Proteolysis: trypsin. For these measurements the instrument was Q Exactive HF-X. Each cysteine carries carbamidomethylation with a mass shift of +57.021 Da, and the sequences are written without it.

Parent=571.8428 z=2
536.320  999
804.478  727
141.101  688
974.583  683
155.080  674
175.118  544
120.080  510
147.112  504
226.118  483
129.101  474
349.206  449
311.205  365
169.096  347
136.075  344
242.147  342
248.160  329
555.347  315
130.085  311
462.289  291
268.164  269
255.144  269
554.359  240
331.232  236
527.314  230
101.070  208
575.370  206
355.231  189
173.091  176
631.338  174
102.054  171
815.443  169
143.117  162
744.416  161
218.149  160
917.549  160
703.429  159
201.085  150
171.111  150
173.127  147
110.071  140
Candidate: APGLTQILTTK (confidence 50%); APGLTQLLTTK (confidence 50%)
Leucine and isoleucine cannot be told apart here.
Fragment assignments for the first candidate:
536.320  999 <y10^2>
804.478  727 <y7>
141.101  688 <a2>
974.583  683 <y9>
155.080  674 <int PG>
175.118  544 <unassigned>
120.080  510 <unassigned>
147.112  504 <y1>
226.118  483 <b3>
129.101  474 <y1-H2O>
349.206  449 <y3>
311.205  365 <unassigned>
169.096  347 <b2>
136.075  344 <unassigned>
242.147  342 <int QI>
248.160  329 <y2>
555.347  315 <unassigned>
130.085  311 <y1-NH3>
462.289  291 <y4>
268.164  269 <int PGL>
255.144  269 <unassigned>
554.359  240 <unassigned>
331.232  236 <unassigned>
527.314  230 <y10-H2O^2>
101.070  208 <imm Q>
575.370  206 <y5>
355.231  189 <int QIL>
173.091  176 <unassigned>
631.338  174 <unassigned>
102.054  171 <unassigned>
815.443  169 <unassigned>
143.117  162 <int GL-CO>
744.416  161 <unassigned>
218.149  160 <unassigned>
917.549  160 <unassigned>
703.429  159 <y6>
201.085  150 <unassigned>
171.111  150 <int GL>
173.127  147 <unassigned>
110.071  140 <unassigned>